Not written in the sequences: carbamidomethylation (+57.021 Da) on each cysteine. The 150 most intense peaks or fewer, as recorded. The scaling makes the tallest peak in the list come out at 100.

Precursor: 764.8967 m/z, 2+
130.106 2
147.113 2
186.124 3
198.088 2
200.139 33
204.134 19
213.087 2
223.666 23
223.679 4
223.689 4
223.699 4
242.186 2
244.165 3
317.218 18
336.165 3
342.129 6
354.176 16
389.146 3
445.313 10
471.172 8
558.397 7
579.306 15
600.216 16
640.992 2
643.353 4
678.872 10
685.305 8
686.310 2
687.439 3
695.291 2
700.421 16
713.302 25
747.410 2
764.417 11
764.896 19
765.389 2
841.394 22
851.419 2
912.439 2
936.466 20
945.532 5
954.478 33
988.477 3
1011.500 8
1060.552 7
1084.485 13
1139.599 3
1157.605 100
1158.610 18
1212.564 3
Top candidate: GDAKPDEEELKIGK
Probability correct: 99%
Other possibilities: -
Mods: none
Molecular formula: C65H109N17O25
Cleavages seen: 11 of 13
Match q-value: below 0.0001
Stretches of unproven order: G1-D2
Peak labels:
- y1, 147.11
- y2, 204.13
- y3, 317.22
- y4, 445.31
- y5, 558.40
- y6, 687.44
- y8, 945.53
- y9, 1060.55
- y10, 1157.61
- y10(2+), 579.31
- y11(2+), 643.35
- y12(2+), 678.87
- b10, 1084.49
- b11, 1212.56
- y2-H2O, 186.12
- y10-H2O, 1139.60
- b4-H2O, 354.18
- precursor(2+), 764.90
- int. AK, 200.14
- int. PD, 213.09
- int. LK, 242.19
- int. PDE, 342.13
- int. PDEE, 471.17
- int. PDEEE, 600.22
- int. PDEEEL, 713.30
- y10 13C, 1158.61

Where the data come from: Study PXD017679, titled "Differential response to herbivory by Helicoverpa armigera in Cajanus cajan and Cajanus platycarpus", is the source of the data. Sample origin: Cajanus cajan. Proteolysis was carried out with trypsin. Mass spectrometer: Q Exactive HF.